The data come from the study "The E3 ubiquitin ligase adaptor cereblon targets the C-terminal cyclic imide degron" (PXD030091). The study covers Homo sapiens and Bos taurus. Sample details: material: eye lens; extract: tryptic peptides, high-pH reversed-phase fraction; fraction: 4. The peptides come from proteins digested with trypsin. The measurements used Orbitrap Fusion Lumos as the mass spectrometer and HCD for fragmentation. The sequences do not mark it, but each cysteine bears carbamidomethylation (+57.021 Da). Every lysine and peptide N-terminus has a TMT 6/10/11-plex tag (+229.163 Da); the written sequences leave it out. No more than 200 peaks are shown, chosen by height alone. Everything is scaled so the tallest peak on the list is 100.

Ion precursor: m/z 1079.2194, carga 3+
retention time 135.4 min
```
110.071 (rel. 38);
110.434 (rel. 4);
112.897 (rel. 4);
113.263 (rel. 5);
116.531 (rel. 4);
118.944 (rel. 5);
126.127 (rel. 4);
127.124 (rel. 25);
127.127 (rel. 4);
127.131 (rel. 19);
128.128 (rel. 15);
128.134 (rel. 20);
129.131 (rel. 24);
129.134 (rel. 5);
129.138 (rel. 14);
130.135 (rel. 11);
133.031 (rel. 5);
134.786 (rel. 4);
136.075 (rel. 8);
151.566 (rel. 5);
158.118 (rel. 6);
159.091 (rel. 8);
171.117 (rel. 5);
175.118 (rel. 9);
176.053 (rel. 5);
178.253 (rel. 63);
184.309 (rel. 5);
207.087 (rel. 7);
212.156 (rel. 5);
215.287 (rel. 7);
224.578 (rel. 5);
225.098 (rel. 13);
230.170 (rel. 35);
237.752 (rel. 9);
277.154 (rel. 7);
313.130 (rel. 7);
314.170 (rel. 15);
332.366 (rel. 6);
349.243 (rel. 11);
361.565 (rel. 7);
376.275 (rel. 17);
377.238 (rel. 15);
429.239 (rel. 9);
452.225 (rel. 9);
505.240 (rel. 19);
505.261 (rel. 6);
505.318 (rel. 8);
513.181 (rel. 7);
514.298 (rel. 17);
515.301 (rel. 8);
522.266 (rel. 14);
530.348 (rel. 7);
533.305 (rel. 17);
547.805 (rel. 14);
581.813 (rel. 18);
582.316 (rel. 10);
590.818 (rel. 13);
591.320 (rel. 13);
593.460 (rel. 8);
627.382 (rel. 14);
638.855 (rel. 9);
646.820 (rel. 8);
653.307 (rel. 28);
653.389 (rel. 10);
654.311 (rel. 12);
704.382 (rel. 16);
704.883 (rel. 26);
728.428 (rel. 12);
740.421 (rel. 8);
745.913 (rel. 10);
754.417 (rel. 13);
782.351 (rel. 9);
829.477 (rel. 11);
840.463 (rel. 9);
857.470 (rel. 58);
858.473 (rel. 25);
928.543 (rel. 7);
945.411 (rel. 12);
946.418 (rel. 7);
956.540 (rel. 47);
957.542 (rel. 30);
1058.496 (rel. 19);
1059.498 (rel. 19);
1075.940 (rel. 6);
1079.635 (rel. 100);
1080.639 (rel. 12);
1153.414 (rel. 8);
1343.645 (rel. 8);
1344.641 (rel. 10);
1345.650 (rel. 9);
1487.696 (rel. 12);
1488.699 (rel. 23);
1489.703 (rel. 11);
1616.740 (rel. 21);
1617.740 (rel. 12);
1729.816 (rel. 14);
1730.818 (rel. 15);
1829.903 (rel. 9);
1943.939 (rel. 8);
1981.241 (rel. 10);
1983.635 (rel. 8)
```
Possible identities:
- FHLTEVHSLNVLEGSWVLYEMPSYR	very strong, 99%
Modifications: only the fixed ones
Monoisotopic mass: 3234.6375 Da
Mass error: -0.3 ppm
Explained intensity: 63%
Cleavages seen: 18 of 24
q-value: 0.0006
Protein match: Gamma-crystallin B (CRYGB, P02526)
Stretches of unproven order: H7-S8, L9-N10, G14-S15, W16-V17, P22-Y24
Peaks accounted for: b5 (857.470), b6 (956.540), imm(H) (110.071), whole tag (230.170), b6 isotope (957.542), y5 (653.307), b10^2+ isotope (704.883), reporter ion (127.124), b5 isotope (858.473), reporter ion (129.131), y13 (1616.740), reporter ion (128.134), reporter ion (127.131), y8 (1058.496), y8 isotope (1059.498), y4-NH3 (505.240), b8-H2O^2+ (581.813), b2 (514.298), b10^2+ (704.382), reporter ion (128.128), y14 isotope (1730.818), b1 (377.238), y14 (1729.816), reporter ion (129.138), y4 (522.266), b3 (627.382), b8^2+ (590.818), b8^2+ isotope (591.320), internal HS (225.098), b4 (728.428), y5 isotope (654.311), y7 (945.411), y12 (1487.696), y13 isotope (1617.740), reporter ion (130.135), a5 (829.477), a1 (349.243), y10 isotope (1344.641), b8-H2O^2+ isotope (582.316), y1 (175.118), internal HSLN (452.225), y6 (782.351), b5^2+ (429.239), y10 2nd isotope (1345.650), y10 (1343.645), imm(Y) (136.075), b2 isotope (515.301), imm(W) (159.091), y7 isotope (946.418), a6 (928.543), internal LY (277.154), internal HS-H2O (207.087), internal VLYE (505.261), reporter ion (129.134), reporter ion (126.127), reporter ion (127.127)